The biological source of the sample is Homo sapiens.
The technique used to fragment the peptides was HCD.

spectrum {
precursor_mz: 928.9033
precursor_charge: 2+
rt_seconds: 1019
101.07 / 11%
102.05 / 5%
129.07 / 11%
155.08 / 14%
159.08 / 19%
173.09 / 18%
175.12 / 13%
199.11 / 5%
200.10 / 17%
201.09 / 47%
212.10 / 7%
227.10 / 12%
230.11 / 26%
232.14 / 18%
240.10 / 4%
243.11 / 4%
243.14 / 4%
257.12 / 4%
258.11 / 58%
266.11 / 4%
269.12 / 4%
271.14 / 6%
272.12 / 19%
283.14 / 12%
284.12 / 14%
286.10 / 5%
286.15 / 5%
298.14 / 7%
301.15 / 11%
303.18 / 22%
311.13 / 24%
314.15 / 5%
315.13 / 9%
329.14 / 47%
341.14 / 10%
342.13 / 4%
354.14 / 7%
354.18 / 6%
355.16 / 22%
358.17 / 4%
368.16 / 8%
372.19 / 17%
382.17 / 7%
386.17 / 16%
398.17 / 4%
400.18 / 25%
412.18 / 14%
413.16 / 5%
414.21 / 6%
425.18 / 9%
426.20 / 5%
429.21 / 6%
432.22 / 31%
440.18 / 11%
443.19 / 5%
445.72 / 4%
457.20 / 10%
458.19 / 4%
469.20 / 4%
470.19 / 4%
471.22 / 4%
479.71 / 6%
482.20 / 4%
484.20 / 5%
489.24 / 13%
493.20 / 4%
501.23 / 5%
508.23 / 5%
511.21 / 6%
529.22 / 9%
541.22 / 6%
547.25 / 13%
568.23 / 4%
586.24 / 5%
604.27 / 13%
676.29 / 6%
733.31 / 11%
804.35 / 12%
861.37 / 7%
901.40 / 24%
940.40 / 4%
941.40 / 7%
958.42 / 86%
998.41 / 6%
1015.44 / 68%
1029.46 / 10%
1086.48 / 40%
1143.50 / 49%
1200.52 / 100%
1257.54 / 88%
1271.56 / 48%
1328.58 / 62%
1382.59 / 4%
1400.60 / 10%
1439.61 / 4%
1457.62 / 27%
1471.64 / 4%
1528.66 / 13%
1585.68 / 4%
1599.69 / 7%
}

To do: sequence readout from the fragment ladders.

The precursor at m/z 928.9033 with charge 2+ has a neutral mass of 1855.792 Da.

y ions: C-terminus first, starting mass water plus a proton (19.018):
y2 232.14: +213.12 = a gap (could be G + R, or N + V, in either order)
y? 489.24: +257.10 = a gap (could be A + W, or C(+57.02) + P, or E + Q, in either order)
y? 604.27: +115.03 = D
y? 733.31: +129.04 = E
y? 804.35: +71.04 = A
y? 861.37: +57.02 = G
y? 958.42: +97.05 = P
y? 1015.44: +57.02 = G
y? 1086.48: +71.04 = A
y? 1143.50: +57.02 = G
y? 1200.52: +57.02 = G
y? 1257.54: +57.02 = G
y? 1328.58: +71.04 = A
y? 1457.62: +129.04 = E
y? 1528.66: +71.04 = A
y? 1585.68: +57.02 = G
Mass difference, last y ion to MH+: 271.12 = a gap (could be D + R, in either order)

The b ions, taken from the N-terminus, build up from a proton (1.007):
b2 201.09: +200.08 = a gap (could be A + E, in either order)
b3 272.12: +71.03 = A
b4 329.14: +57.02 = G
b5 400.18: +71.04 = A
b6 529.22: +129.04 = E

Combined: [200.08]AGAEAGGGAGPGAED[257.10][213.12]. These steps give only the mass of each gap.

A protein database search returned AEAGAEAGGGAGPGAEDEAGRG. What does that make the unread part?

- AE: calculated 200.080, observed 200.08
- EAG: calculated 257.101, observed 257.10
- RG: calculated 213.123, observed 213.12
Total: 1855.793 Da calculated, 1855.792 Da from the precursor.

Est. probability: 98%
What each peak is: 101.07 AG-CO internal | 102.05 immonium E | 129.07 AG internal | 155.08 GP internal | 173.09 a2+ | 200.10 AGA internal | 201.09 b2+ | 212.10 GPG internal | 232.14 y2+ | 240.10 EAG-H2O internal | 243.11 AGGG internal | 258.11 EAG internal | 272.12 b3+ | 283.14 GAGP internal | 301.15 a4+ | 311.13 b4-H2O+ | 315.13 EAGG internal | 329.14 b4+ | 355.16 PGAE internal | 372.19 a5+ | 382.17 b5-H2O+ | 400.18 b5+ | 414.21 EAGR internal | 470.19 PGAED internal | 489.24 y5+ | 501.23 a6+ | 508.23 y11++ | 511.21 b6-H2O+ | 529.22 b6+ | 604.27 y6+ | 733.31 y7+ | 804.35 y8+ | 861.37 y9+ | 940.40 y10-H2O+ | 941.40 y10-NH3+ | 958.42 y10+ | 998.41 y11-NH3+ | 1015.44 y11+ | 1086.48 y12+ | 1143.50 y13+ | 1200.52 y14+ | 1257.54 y15+ | 1328.58 y16+ | 1439.61 y17-H2O+ | 1457.62 y17+ | 1528.66 y18+ | 1585.68 y19+